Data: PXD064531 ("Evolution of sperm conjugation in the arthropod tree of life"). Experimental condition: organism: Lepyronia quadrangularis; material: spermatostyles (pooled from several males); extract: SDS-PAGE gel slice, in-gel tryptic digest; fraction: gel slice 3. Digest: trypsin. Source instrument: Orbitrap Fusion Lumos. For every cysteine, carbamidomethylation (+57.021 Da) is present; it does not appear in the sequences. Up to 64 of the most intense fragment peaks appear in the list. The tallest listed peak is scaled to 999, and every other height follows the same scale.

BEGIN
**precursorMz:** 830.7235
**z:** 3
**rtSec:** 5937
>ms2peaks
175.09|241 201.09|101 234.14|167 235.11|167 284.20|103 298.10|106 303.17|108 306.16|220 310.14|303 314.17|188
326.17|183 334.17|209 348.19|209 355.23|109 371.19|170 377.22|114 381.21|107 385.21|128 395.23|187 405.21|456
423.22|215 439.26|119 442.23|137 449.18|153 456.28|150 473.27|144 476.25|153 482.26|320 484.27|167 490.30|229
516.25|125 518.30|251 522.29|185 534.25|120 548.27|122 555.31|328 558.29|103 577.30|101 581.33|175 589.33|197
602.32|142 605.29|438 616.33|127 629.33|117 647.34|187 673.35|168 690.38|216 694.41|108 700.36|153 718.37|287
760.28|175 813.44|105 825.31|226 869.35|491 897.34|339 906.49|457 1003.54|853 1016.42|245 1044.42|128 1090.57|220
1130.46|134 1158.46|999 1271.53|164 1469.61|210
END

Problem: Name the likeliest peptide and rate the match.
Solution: FWCHEHFNLESPPDIVTFSK (prob. 99%)

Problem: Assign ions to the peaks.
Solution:
234.14 y2+
306.16 a2+
310.14 int. PPD
326.17 int. PDI
348.19 int. VTF
381.21 y3+
423.22 int. PPDI
449.18 b6++
482.26 y4+
522.29 int. PPDIV
581.33 y5+
673.35 int. PDIVTF
694.41 y6+
760.28 b5+
869.35 a6+
897.34 b6+
906.49 y8+
1003.54 y9+
1016.42 a7+
1044.42 b7+
1090.57 y10+
1130.46 a8+
1158.46 b8+
1271.53 b9+
1469.61 b11-H2O+

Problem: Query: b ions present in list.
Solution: b5, b6, b7, b8 and b9.

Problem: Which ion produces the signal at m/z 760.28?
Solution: m/z 760.28, ion b5+, the first 5 residues (FWCHE), charge 1+.

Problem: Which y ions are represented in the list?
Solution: y2, y3, y4, y5, y6, y8, y9 and y10.